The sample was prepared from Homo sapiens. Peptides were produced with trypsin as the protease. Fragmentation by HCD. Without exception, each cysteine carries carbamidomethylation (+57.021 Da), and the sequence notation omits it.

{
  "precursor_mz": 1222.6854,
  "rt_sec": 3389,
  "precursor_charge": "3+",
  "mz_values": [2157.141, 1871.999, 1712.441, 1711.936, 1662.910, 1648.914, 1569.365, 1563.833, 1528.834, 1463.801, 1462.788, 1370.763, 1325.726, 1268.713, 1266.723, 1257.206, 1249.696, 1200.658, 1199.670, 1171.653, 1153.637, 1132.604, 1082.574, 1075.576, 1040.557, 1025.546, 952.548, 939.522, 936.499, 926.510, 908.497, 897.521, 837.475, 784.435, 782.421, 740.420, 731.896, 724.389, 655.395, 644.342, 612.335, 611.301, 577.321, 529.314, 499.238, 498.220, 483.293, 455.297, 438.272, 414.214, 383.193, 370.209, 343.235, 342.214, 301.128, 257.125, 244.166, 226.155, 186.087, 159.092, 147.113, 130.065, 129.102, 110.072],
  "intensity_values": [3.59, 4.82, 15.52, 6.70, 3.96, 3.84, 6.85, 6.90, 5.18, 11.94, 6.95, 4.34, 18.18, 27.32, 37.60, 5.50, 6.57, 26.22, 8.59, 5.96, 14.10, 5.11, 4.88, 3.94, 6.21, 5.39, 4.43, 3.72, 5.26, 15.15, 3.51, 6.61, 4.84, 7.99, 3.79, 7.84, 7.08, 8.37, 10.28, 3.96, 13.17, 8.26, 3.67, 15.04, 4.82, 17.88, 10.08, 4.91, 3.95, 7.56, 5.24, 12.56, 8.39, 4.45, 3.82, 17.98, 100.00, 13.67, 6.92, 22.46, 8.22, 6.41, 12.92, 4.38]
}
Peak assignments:
| m/z | ion |
|---|---|
| 147.113 | y1 +K |
| 244.166 | y2 +P |
| 343.235 | y3 +V |
| 529.314 | y4 +W |
| 644.342 | y5 +D |
| 1171.653 | y10 |
| 1268.713 | y11 +P |
| 1325.726 | y12 +G |
| 1462.788 | y13 +H |
| 731.896 | y13++ |
| 1563.833 | y14 +T |
| 782.421 | y14++ |
| 1200.658 | y22++ |
| 1257.206 | y23++ +I |
| 1370.763 | y25++ +NL |
| 1463.801 | y26++ +W |
| 186.087 | b2 +GQ |
| 257.125 | b3 +A |
| 370.209 | b4 +L |
| 483.293 | b5 +L |
| 612.335 | b6 +E |
| 926.510 | b8 +KW |
| 1040.557 | b9 +N |
| 1153.637 | b10 +L |
| 577.321 | b10++ |
| 1266.723 | b11 +I |
| 1648.914 | b15 |
| 1199.670 | b22++ |
| 1569.365 | b29++ |
| 1711.936 | b31++ +WV |
| 129.102 | y1-H2O |
| 226.155 | y2-H2O |
| 908.497 | b8-H2O |
| 1249.696 | b11-NH3 |
| 342.214 | a4 |
| 455.297 | a5 |
| 301.128 | internal WN |
| 383.193 | internal PEGV |
| 414.214 | internal WNL |
| 438.272 | internal NLIP |
| 498.220 | internal PEGVD |
| 611.301 | internal PEGVDI |
| 110.072 | imm(H) |
| 159.092 | imm(W) |
| 1712.441 | b31++ isotope |
First choice: GQALLEKWNLIPEGVDILITHGPPLGFLDWVPK (0.90)
Modified residues: none | Chemical formula: C175H269N41O45 | Calculated monoisotopic mass: 3665.0021 Da | Matched intensity: 84% | Cleavages seen: 21 of 32 | Species: Homo sapiens